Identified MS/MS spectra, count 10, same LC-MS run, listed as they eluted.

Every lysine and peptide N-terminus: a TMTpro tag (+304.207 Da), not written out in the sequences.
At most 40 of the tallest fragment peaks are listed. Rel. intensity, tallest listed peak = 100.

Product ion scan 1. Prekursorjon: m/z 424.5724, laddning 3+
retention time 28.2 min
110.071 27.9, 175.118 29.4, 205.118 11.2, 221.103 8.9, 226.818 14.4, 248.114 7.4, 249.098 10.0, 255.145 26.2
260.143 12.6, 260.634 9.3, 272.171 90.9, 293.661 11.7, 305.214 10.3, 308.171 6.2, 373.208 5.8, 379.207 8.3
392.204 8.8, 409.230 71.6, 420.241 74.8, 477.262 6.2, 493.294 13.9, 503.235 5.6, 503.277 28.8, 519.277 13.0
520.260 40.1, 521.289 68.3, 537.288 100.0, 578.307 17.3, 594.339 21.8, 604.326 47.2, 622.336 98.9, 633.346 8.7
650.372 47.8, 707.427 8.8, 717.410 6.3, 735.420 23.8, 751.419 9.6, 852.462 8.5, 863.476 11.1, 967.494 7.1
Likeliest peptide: DTTLQHPR
Conf.: 99%
Order not fixed by the main ion series: none
Marked peaks:
110.071 27.9 = H immonium, 175.118 29.4 = y1, 205.118 11.2 = y3++, 221.103 8.9 = ?, 226.818 14.4 = ?, 248.114 7.4 = ?, 249.098 10.0 = ?, 255.145 26.2 = y2-NH3
260.143 12.6 = ?, 260.634 9.3 = y4-NH3++, 272.171 90.9 = y2, 293.661 11.7 = ?, 305.214 10.3 = tag ion, 308.171 6.2 = ?, 373.208 5.8 = ?, 379.207 8.3 = int(LQH)
392.204 8.8 = y3-NH3, 409.230 71.6 = y3, 420.241 74.8 = b1, 477.262 6.2 = ?, 493.294 13.9 = a2, 503.235 5.6 = ?, 503.277 28.8 = b2-H2O, 519.277 13.0 = y4-H2O
520.260 40.1 = y4-NH3, 521.289 68.3 = b2, 537.288 100.0 = y4, 578.307 17.3 = ?, 594.339 21.8 = a3, 604.326 47.2 = b3-H2O, 622.336 98.9 = b3, 633.346 8.7 = y5-NH3
650.372 47.8 = y5, 707.427 8.8 = a4, 717.410 6.3 = b4-H2O, 735.420 23.8 = b4, 751.419 9.6 = y6, 852.462 8.5 = y7, 863.476 11.1 = b5, 967.494 7.1 = ?

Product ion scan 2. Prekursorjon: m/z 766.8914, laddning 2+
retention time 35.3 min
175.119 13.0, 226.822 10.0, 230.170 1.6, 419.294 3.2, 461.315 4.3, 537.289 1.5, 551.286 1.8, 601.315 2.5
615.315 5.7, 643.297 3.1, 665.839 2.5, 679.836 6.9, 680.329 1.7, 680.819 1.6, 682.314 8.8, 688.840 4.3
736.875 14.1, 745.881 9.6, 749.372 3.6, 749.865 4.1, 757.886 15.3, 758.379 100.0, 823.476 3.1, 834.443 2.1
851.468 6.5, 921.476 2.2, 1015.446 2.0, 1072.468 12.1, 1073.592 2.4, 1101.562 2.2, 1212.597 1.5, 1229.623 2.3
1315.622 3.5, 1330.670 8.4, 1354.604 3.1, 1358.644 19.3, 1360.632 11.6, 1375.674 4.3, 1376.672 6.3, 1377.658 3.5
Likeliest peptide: RGGFESYQER
Conf.: 99%
Order not fixed by the main ion series: G3-E5, S6-Y7
Marked peaks:
175.119 13.0 = y1, 226.822 10.0 = ?, 230.170 1.6 = ?, 419.294 3.2 = ?, 461.315 4.3 = b1, 537.289 1.5 = ?, 551.286 1.8 = b7++, 601.315 2.5 = ?
615.315 5.7 = b8++, 643.297 3.1 = ?, 665.839 2.5 = ?, 679.836 6.9 = b9++, 680.329 1.7 = ?, 680.819 1.6 = ?, 682.314 8.8 = y5, 688.840 4.3 = ?
736.875 14.1 = ?, 745.881 9.6 = ?, 749.372 3.6 = ?, 749.865 4.1 = ?, 757.886 15.3 = prec-H2O++, 758.379 100.0 = prec-NH3++, 823.476 3.1 = a5, 834.443 2.1 = b5-NH3
851.468 6.5 = b5, 921.476 2.2 = b6-NH3, 1015.446 2.0 = y8, 1072.468 12.1 = y9, 1073.592 2.4 = ?, 1101.562 2.2 = b7, 1212.597 1.5 = b8-NH3, 1229.623 2.3 = b8
1315.622 3.5 = ?, 1330.670 8.4 = ?, 1354.604 3.1 = ?, 1358.644 19.3 = ?, 1360.632 11.6 = ?, 1375.674 4.3 = ?, 1376.672 6.3 = ?, 1377.658 3.5 = ?

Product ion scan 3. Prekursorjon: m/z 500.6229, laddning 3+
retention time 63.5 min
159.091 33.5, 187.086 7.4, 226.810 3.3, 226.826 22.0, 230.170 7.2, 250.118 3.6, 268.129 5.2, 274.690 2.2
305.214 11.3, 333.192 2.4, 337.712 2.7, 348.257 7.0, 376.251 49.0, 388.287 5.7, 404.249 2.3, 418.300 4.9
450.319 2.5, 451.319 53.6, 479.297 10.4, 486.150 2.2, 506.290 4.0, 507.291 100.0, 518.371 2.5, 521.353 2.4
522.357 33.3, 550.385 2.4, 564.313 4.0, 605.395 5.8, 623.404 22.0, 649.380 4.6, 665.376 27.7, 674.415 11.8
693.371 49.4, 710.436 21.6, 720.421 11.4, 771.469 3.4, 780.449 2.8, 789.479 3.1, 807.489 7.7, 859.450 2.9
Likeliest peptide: AMWPSTAK
Conf.: 99%
Order not fixed by the main ion series: none
Marked peaks:
159.091 33.5 = W immonium, 187.086 7.4 = ?, 226.810 3.3 = ?, 226.826 22.0 = ?, 230.170 7.2 = ?, 250.118 3.6 = ?, 268.129 5.2 = ?, 274.690 2.2 = ?
305.214 11.3 = tag ion, 333.192 2.4 = ?, 337.712 2.7 = ?, 348.257 7.0 = a1, 376.251 49.0 = b1, 388.287 5.7 = ?, 404.249 2.3 = y5++, 418.300 4.9 = ?
450.319 2.5 = ?, 451.319 53.6 = y1, 479.297 10.4 = a2, 486.150 2.2 = ?, 506.290 4.0 = ?, 507.291 100.0 = b2, 518.371 2.5 = ?, 521.353 2.4 = ?
522.357 33.3 = y2, 550.385 2.4 = ?, 564.313 4.0 = ?, 605.395 5.8 = y3-H2O, 623.404 22.0 = y3, 649.380 4.6 = ?, 665.376 27.7 = a3, 674.415 11.8 = ?
693.371 49.4 = b3, 710.436 21.6 = y4, 720.421 11.4 = ?, 771.469 3.4 = ?, 780.449 2.8 = ?, 789.479 3.1 = y5-H2O, 807.489 7.7 = y5, 859.450 2.9 = b5-H2O

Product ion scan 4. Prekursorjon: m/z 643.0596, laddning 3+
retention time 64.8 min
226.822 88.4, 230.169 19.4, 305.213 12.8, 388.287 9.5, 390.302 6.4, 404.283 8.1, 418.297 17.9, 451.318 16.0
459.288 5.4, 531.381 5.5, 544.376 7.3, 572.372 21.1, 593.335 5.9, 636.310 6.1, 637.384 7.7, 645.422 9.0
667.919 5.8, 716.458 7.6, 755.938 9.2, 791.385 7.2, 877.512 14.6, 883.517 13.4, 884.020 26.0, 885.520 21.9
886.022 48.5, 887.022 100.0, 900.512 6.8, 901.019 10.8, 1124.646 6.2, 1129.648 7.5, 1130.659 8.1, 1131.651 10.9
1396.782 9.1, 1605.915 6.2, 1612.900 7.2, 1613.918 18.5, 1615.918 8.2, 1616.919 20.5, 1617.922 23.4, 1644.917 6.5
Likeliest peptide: LINAEGKATFVR
Conf.: 90%
Order not fixed by the main ion series: E5-K7, A8-R12
Marked peaks:
226.822 88.4 = ?, 230.169 19.4 = ?, 305.213 12.8 = tag ion, 388.287 9.5 = ?, 390.302 6.4 = a1, 404.283 8.1 = ?, 418.297 17.9 = b1, 451.318 16.0 = ?
459.288 5.4 = ?, 531.381 5.5 = b2, 544.376 7.3 = ?, 572.372 21.1 = ?, 593.335 5.9 = y5, 636.310 6.1 = ?, 637.384 7.7 = prec-NH3+++, 645.422 9.0 = b3
667.919 5.8 = b7++, 716.458 7.6 = b4, 755.938 9.2 = ?, 791.385 7.2 = ?, 877.512 14.6 = ?, 883.517 13.4 = ?, 884.020 26.0 = ?, 885.520 21.9 = ?
886.022 48.5 = ?, 887.022 100.0 = ?, 900.512 6.8 = ?, 901.019 10.8 = ?, 1124.646 6.2 = ?, 1129.648 7.5 = ?, 1130.659 8.1 = ?, 1131.651 10.9 = ?
1396.782 9.1 = y10, 1605.915 6.2 = ?, 1612.900 7.2 = ?, 1613.918 18.5 = ?, 1615.918 8.2 = ?, 1616.919 20.5 = ?, 1617.922 23.4 = ?, 1644.917 6.5 = ?

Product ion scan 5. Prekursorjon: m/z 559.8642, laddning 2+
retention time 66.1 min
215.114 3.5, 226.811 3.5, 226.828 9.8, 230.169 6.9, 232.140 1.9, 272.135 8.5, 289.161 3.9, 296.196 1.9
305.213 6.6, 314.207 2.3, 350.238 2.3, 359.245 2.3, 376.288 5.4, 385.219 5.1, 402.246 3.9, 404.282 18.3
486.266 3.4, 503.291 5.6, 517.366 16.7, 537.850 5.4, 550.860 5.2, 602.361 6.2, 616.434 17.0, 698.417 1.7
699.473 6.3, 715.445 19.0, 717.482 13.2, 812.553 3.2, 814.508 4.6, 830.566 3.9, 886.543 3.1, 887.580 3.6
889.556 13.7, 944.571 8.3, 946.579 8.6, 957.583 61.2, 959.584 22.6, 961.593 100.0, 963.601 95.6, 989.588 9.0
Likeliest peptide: VLVTLGGR
Conf.: 99%
Order not fixed by the main ion series: G7-R8
Marked peaks:
215.114 3.5 = y2-NH3, 226.811 3.5 = ?, 226.828 9.8 = ?, 230.169 6.9 = ?, 232.140 1.9 = y2, 272.135 8.5 = y3-NH3, 289.161 3.9 = y3, 296.196 1.9 = int(LVT-H2O)
305.213 6.6 = tag ion, 314.207 2.3 = int(LVT), 350.238 2.3 = ?, 359.245 2.3 = ?, 376.288 5.4 = a1, 385.219 5.1 = y4-NH3, 402.246 3.9 = y4, 404.282 18.3 = b1
486.266 3.4 = y5-NH3, 503.291 5.6 = y5, 517.366 16.7 = b2, 537.850 5.4 = ?, 550.860 5.2 = prec-H2O++, 602.361 6.2 = y6, 616.434 17.0 = b3, 698.417 1.7 = y7-NH3
699.473 6.3 = b4-H2O, 715.445 19.0 = y7, 717.482 13.2 = b4, 812.553 3.2 = b5-H2O, 814.508 4.6 = ?, 830.566 3.9 = b5, 886.543 3.1 = ?, 887.580 3.6 = b6
889.556 13.7 = ?, 944.571 8.3 = ?, 946.579 8.6 = ?, 957.583 61.2 = ?, 959.584 22.6 = ?, 961.593 100.0 = ?, 963.601 95.6 = ?, 989.588 9.0 = ?

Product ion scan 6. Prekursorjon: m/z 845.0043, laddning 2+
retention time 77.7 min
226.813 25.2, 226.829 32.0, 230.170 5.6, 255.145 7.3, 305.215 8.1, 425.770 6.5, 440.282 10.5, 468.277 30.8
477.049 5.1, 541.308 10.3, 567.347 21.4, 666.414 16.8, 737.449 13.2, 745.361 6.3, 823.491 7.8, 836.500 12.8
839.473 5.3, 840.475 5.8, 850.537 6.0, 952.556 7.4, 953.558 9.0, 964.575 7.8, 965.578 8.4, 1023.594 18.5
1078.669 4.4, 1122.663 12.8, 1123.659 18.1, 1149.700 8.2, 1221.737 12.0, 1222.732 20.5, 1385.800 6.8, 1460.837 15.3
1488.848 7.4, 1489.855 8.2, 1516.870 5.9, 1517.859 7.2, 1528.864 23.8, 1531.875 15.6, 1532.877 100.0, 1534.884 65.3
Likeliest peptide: YVVALNLAPATPR
Conf.: 99%
Order not fixed by the main ion series: L7-A8, P9-R13
Marked peaks:
226.813 25.2 = ?, 226.829 32.0 = ?, 230.170 5.6 = ?, 255.145 7.3 = y2-NH3, 305.215 8.1 = tag ion, 425.770 6.5 = ?, 440.282 10.5 = a1, 468.277 30.8 = b1
477.049 5.1 = ?, 541.308 10.3 = y5, 567.347 21.4 = b2, 666.414 16.8 = b3, 737.449 13.2 = b4, 745.361 6.3 = ?, 823.491 7.8 = ?, 836.500 12.8 = prec-NH3++
839.473 5.3 = y8, 840.475 5.8 = ?, 850.537 6.0 = b5, 952.556 7.4 = y9, 953.558 9.0 = ?, 964.575 7.8 = b6, 965.578 8.4 = b6 iso1, 1023.594 18.5 = y10
1078.669 4.4 = ?, 1122.663 12.8 = y11, 1123.659 18.1 = ?, 1149.700 8.2 = ?, 1221.737 12.0 = y12, 1222.732 20.5 = ?, 1385.800 6.8 = ?, 1460.837 15.3 = ?
1488.848 7.4 = ?, 1489.855 8.2 = ?, 1516.870 5.9 = ?, 1517.859 7.2 = ?, 1528.864 23.8 = ?, 1531.875 15.6 = ?, 1532.877 100.0 = ?, 1534.884 65.3 = ?

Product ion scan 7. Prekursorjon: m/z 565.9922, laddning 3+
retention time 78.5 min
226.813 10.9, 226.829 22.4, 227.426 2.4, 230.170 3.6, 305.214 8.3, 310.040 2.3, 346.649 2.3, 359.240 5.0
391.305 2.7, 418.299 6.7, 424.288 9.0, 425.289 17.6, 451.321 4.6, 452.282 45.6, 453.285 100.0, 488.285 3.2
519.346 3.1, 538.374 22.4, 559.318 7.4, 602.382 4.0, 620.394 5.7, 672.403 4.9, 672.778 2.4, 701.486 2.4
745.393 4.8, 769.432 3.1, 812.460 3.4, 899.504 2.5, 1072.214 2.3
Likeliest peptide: TLTLSGM(+15.99)LAEAIR
Conf.: 90%
Order not fixed by the main ion series: T1-L2, L4-M7, A11-R13
Marked peaks:
226.813 10.9 = ?, 226.829 22.4 = ?, 227.426 2.4 = ?, 230.170 3.6 = ?, 305.214 8.3 = tag ion, 310.040 2.3 = ?, 346.649 2.3 = ?, 359.240 5.0 = y3
391.305 2.7 = ?, 418.299 6.7 = ?, 424.288 9.0 = ?, 425.289 17.6 = ?, 451.321 4.6 = ?, 452.282 45.6 = ?, 453.285 100.0 = ?, 488.285 3.2 = y4
519.346 3.1 = b2, 538.374 22.4 = ?, 559.318 7.4 = y5, 602.382 4.0 = b3-H2O, 620.394 5.7 = b3, 672.403 4.9 = y6, 672.778 2.4 = ?, 701.486 2.4 = ?
745.393 4.8 = ?, 769.432 3.1 = ?, 812.460 3.4 = y8-CH4SO, 899.504 2.5 = ?, 1072.214 2.3 = ?

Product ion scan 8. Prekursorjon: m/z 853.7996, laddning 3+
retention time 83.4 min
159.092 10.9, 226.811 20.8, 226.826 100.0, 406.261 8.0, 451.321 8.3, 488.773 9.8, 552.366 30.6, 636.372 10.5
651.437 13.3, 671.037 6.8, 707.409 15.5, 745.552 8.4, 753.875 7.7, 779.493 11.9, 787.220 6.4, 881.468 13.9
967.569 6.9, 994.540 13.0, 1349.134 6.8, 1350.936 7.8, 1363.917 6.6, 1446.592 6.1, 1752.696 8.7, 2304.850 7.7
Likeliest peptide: TPGGYTIWNTGAAWQVTK
Conf.: 90%
Order not fixed by the main ion series: P2-T6, W8-W14
Marked peaks:
159.092 10.9 = W immonium, 226.811 20.8 = ?, 226.826 100.0 = ?, 406.261 8.0 = b1, 451.321 8.3 = y1, 488.773 9.8 = ?, 552.366 30.6 = y2, 636.372 10.5 = ?
651.437 13.3 = y3, 671.037 6.8 = ?, 707.409 15.5 = ?, 745.552 8.4 = ?, 753.875 7.7 = ?, 779.493 11.9 = y4, 787.220 6.4 = ?, 881.468 13.9 = b6
967.569 6.9 = ?, 994.540 13.0 = b7, 1349.134 6.8 = ?, 1350.936 7.8 = ?, 1363.917 6.6 = ?, 1446.592 6.1 = ?, 1752.696 8.7 = ?, 2304.850 7.7 = ?

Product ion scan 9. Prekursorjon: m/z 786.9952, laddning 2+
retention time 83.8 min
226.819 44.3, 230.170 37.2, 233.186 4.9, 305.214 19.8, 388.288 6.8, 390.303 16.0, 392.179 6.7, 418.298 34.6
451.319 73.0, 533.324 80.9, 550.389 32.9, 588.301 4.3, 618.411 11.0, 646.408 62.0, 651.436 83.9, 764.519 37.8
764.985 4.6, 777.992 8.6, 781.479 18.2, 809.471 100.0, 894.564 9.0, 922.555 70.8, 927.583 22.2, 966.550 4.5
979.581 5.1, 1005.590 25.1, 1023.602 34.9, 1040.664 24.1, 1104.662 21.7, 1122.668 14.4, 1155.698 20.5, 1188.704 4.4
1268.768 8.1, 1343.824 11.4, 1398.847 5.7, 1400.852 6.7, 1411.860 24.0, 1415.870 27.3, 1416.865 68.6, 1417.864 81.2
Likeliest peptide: LDLYITVK
Conf.: 99%
Order not fixed by the main ion series: none
Marked peaks:
226.819 44.3 = ?, 230.170 37.2 = ?, 233.186 4.9 = ?, 305.214 19.8 = tag ion, 388.288 6.8 = ?, 390.303 16.0 = a1, 392.179 6.7 = int(DLY), 418.298 34.6 = b1
451.319 73.0 = y1, 533.324 80.9 = b2, 550.389 32.9 = y2, 588.301 4.3 = ?, 618.411 11.0 = a3, 646.408 62.0 = b3, 651.436 83.9 = y3, 764.519 37.8 = y4
764.985 4.6 = ?, 777.992 8.6 = prec-H2O++, 781.479 18.2 = a4, 809.471 100.0 = b4, 894.564 9.0 = a5, 922.555 70.8 = b5, 927.583 22.2 = y5, 966.550 4.5 = ?
979.581 5.1 = ?, 1005.590 25.1 = b6-H2O, 1023.602 34.9 = b6, 1040.664 24.1 = y6, 1104.662 21.7 = b7-H2O, 1122.668 14.4 = b7, 1155.698 20.5 = y7, 1188.704 4.4 = ?
1268.768 8.1 = ?, 1343.824 11.4 = ?, 1398.847 5.7 = ?, 1400.852 6.7 = ?, 1411.860 24.0 = ?, 1415.870 27.3 = ?, 1416.865 68.6 = ?, 1417.864 81.2 = ?

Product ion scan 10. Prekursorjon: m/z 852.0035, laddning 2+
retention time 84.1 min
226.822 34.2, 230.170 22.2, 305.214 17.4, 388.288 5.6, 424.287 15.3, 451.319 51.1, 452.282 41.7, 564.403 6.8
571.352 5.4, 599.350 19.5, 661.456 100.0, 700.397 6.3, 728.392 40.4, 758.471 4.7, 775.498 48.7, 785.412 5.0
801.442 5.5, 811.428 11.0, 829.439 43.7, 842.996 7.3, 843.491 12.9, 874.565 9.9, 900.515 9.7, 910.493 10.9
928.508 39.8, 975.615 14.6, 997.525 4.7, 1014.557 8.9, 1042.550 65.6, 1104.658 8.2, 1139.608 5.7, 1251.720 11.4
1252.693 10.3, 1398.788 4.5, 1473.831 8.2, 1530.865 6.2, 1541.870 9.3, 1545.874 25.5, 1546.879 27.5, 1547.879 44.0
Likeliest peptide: FFETVNPLK
Conf.: 99%
Order not fixed by the main ion series: none
Marked peaks:
226.822 34.2 = ?, 230.170 22.2 = ?, 305.214 17.4 = tag ion, 388.288 5.6 = ?, 424.287 15.3 = a1, 451.319 51.1 = y1, 452.282 41.7 = b1, 564.403 6.8 = y2
571.352 5.4 = a2, 599.350 19.5 = b2, 661.456 100.0 = y3, 700.397 6.3 = a3, 728.392 40.4 = b3, 758.471 4.7 = y4-NH3, 775.498 48.7 = y4, 785.412 5.0 = ?
801.442 5.5 = a4, 811.428 11.0 = b4-H2O, 829.439 43.7 = b4, 842.996 7.3 = prec-H2O++, 843.491 12.9 = prec-NH3++, 874.565 9.9 = y5, 900.515 9.7 = a5, 910.493 10.9 = b5-H2O
928.508 39.8 = b5, 975.615 14.6 = y6, 997.525 4.7 = ?, 1014.557 8.9 = a6, 1042.550 65.6 = b6, 1104.658 8.2 = y7, 1139.608 5.7 = b7, 1251.720 11.4 = y8
1252.693 10.3 = b8, 1398.788 4.5 = ?, 1473.831 8.2 = ?, 1530.865 6.2 = ?, 1541.870 9.3 = ?, 1545.874 25.5 = ?, 1546.879 27.5 = ?, 1547.879 44.0 = ?

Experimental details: The protease here was trypsin. MS used: Orbitrap Fusion Lumos.